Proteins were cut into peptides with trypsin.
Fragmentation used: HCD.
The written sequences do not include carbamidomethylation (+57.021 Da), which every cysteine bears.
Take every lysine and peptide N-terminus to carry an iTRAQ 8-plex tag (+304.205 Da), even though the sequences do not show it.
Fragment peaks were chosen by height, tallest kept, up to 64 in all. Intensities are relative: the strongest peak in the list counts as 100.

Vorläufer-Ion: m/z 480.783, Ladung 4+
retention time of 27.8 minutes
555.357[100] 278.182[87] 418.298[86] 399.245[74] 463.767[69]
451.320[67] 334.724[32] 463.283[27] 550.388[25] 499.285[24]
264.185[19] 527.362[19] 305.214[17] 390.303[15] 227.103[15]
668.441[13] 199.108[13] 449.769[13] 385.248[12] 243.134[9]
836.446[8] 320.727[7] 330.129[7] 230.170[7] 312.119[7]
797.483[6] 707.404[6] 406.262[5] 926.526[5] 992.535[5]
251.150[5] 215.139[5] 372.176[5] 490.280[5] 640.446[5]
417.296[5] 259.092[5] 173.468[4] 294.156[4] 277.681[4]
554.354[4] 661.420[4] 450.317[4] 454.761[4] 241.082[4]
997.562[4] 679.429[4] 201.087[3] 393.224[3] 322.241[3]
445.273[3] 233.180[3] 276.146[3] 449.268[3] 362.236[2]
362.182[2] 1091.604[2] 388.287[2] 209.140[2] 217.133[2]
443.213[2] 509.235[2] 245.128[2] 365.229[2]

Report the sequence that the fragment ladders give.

Neutral mass 1919.103 Da (precursor m/z 480.783, 4+).

y-ion series, C-terminus onward, starting at 19.018 (water plus a proton):
y1 451.320: +432.302 = K(+304.21)
y2 550.388: +99.068 = V
y3 679.429: +129.041 = E
Spacing between the final y ion and MH+: 1240.68 = residues left unassigned

b ions read from the N-terminal end; the starting point is a proton (1.007):
b1 418.298: +417.291 = L/I with the terminal +304.21
b2 555.357: +137.059 = H
b3 668.441: +113.084 = L/I
b4 797.483: +129.042 = E
b5 926.526: +129.043 = E
b6 997.562: +71.036 = A

Joining the ladders at b 997.562 and y 679.429: 244.13 = perhaps F + P, or L/I + M (order unknown)

Sequence with mass gaps: LHLEEA[244.13 Da]EVK. L = Leu or Ile.

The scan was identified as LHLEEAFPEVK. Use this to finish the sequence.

244.13 Da is FP, whose residues add up to 244.121.
Calculated mass 1919.098 Da; observed 1919.103 Da.

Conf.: 0.99
Peak identities:
| m/z | ion |
|---|---|
| 555.357 | b(2)+ |
| 278.182 | b(2)++ |
| 418.298 | b(1)+ |
| 399.245 | b(4)++ |
| 463.767 | b(5)++ |
| 451.320 | y(1)+ |
| 334.724 | b(3)++ |
| 550.388 | y(2)+ |
| 499.285 | b(6)++ |
| 527.362 | a(2)+ |
| 305.214 | tag ion |
| 390.303 | a(1)+ |
| 227.103 | PE internal |
| 668.441 | b(3)+ |
| 199.108 | PE-CO internal |
| 243.134 | LE internal |
| 330.129 | EEA internal |
| 312.119 | EEA-H2O internal |
| 797.483 | b(4)+ |
| 926.526 | b(5)+ |
| 251.150 | HL internal |
| 215.139 | LE-CO internal |
| 372.176 | LEE internal |
| 490.280 | b(6)-H2O++ |
| 640.446 | a(3)+ |
| 259.092 | EE internal |
| 661.420 | y(3)-H2O+ |
| 454.761 | b(5)-H2O++ |
| 241.082 | EE-H2O internal |
| 997.562 | b(6)+ |
| 679.429 | y(3)+ |
| 201.087 | EA internal |
| 217.133 | FP-CO internal |
| 443.213 | LEEA internal |
| 509.235 | HLEE internal |
| 245.128 | FP internal |